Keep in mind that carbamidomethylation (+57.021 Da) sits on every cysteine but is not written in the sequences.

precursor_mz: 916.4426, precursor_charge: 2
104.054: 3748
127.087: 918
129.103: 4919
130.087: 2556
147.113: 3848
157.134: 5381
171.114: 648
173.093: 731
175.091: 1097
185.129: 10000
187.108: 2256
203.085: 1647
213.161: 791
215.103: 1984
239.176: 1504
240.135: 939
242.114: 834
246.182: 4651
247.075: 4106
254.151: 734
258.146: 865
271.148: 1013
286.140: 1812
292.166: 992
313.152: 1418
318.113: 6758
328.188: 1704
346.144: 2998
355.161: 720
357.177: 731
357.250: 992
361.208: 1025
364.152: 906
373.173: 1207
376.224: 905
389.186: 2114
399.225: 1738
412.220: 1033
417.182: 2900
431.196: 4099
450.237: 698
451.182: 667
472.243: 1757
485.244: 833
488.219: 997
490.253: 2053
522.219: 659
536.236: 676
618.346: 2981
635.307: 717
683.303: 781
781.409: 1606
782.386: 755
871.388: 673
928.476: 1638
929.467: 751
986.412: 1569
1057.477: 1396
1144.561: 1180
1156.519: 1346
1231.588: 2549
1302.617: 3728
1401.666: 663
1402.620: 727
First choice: IAMDVASSEFYKEDVK (0.99)
Mass error: -0.2 ppm | Backbone bonds with an ion: 12 of 15 | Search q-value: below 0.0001 | Organism: Neurospora crassa | Measured neutral mass: 1830.871 Da
Peaks accounted for:
104.05,M immonium
129.10,y_1-H2O+
130.09,y_1-NH3+
147.11,y_1+
157.13,a_2+
171.11,internal VA
175.09,internal AM-CO
185.13,b_2+
187.11,internal DV-CO
203.09,internal AM
215.10,internal DV
240.14,internal KE-H2O
246.18,y_2+
247.08,internal MD
258.15,internal KE
286.14,internal DVA
292.17,internal YK
318.11,internal AMD
346.14,internal MDV
355.16,internal KED-H2O
361.21,y_3+
364.15,internal SEF
373.17,internal KED
417.18,internal AMDV
431.20,b_4+
451.18,internal SSEF
472.24,y_4-H2O+
490.25,y_4+
536.24,internal YKED
618.35,y_5+
781.41,y_6+
928.48,y_7+
1144.56,y_9+
1231.59,y_10+
1302.62,y_11+

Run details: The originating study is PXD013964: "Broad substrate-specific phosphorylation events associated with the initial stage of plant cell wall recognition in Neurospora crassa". Species: Neurospora crassa. The sample: strain: FGSC 2489; genotype: wild type; medium: Vogel's salts, pre-grown on 2% sucrose; treatment: D-xylose; dose: 2 mM; time: 2 minute. Protease for the digest: trypsin. Which instrument? Q Exactive.